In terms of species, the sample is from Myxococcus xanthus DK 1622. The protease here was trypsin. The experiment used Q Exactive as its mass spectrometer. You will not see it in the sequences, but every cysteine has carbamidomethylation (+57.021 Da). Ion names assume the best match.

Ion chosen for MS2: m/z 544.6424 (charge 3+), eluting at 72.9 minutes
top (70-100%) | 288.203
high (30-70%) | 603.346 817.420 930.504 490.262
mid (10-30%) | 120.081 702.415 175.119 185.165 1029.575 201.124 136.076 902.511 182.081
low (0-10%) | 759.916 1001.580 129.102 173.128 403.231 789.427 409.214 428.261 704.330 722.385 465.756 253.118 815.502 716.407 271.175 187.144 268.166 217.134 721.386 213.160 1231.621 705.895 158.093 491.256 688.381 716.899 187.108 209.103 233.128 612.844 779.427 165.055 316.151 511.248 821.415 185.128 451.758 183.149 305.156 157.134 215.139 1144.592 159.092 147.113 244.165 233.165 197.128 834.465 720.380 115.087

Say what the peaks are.
175.119: y1, 288.203: y2, 403.231: y3, 490.262: y4, 603.346: y5, 702.415: y6, 815.502: y7, 716.407: y12++, 759.916: y13++, 201.124: b2, 428.261: b4, 688.381: b6, 817.420: b7, 409.214: b7++, 930.504: b8, 465.756: b8++, 1029.575: b9, 158.093: y1-NH3, 271.175: y2-NH3, 173.128: a2, 244.165: a3, 789.427: a7, 902.511: a8, 1001.580: a9, 185.165: LV-CO internal, 213.160: LV internal, 316.151: ISD internal, 136.076: Y immonium

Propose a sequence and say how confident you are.
LSARPYELVISDLR
Certainty: 99%

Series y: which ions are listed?
y1, y2, y3, y4, y5, y6, y7, y12 and y13.

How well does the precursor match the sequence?
Calc. m/z 544.6420, error +0.7 ppm.